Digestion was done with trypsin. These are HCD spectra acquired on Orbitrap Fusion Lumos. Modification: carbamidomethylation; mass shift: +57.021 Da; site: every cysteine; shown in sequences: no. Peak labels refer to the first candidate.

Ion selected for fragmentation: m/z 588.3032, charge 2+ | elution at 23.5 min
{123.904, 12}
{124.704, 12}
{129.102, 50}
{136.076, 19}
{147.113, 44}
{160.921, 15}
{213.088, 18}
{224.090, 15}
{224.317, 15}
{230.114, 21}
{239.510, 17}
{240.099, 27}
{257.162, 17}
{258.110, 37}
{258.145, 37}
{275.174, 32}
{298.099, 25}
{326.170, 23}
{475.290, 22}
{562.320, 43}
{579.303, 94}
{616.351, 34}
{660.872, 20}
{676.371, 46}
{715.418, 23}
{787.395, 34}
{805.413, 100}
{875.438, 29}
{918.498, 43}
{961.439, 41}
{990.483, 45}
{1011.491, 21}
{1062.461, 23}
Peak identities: 147.11 is y1 +K, 275.17 is y2 +Q, 475.29 is y4 +SI, 562.32 is y5 +S, 676.37 is y6 +N, 805.41 is y7 +E, 918.50 is y8 +I, 258.11 is b2 +QE, 129.10 is y1-H2O, 257.16 is y2-H2O, 258.15 is y2-NH3, 787.40 is y7-H2O, 240.10 is b2-H2O, 1011.49 is b9-H2O, 230.11 is a2, 579.30 is prec-H2O^2+
Best hit: QEIENSSIQK
Match probability: 99%
Close rivals: nothing close
Mods: none
Theoretical neutral mass: 1174.5830 Da
Error: +7.5 ppm
Share of listed intensity explained: 63%
Bond coverage: 7 of 9
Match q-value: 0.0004
Residues the ladder does not order: Q1-E2, S7-I8